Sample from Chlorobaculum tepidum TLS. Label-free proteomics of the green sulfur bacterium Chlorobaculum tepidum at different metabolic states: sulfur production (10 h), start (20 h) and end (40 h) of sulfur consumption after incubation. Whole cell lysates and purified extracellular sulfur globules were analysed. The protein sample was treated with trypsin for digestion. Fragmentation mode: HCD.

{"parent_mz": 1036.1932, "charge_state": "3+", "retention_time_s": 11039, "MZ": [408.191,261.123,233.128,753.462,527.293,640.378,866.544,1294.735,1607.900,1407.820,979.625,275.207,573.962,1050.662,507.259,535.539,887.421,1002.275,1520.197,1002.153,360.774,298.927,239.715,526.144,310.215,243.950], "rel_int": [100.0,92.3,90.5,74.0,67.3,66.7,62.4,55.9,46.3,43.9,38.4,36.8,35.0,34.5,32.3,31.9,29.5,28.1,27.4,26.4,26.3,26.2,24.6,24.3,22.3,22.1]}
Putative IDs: {"LSPYFVTNSETMEAELDEALILIHDKK": 0.90}
Mods: none | Molecular formula: C139H220N32O46S | Matched intensity: 72% | Bond coverage: 10 of 26 | Organism: Chlorobaculum tepidum | Precursor neutral mass: 3105.558 Da | Termini: one end was not made by the enzyme
Fragment ions:
233.128  PY-CO internal
261.123  PY internal
275.207  y2
408.191  PYF internal
507.259  PYFV internal
527.293  y4
640.378  y5
753.462  y6
866.544  y7
979.625  y8
1050.662  y9
1294.735  y11
1407.820  y12
1607.900  y14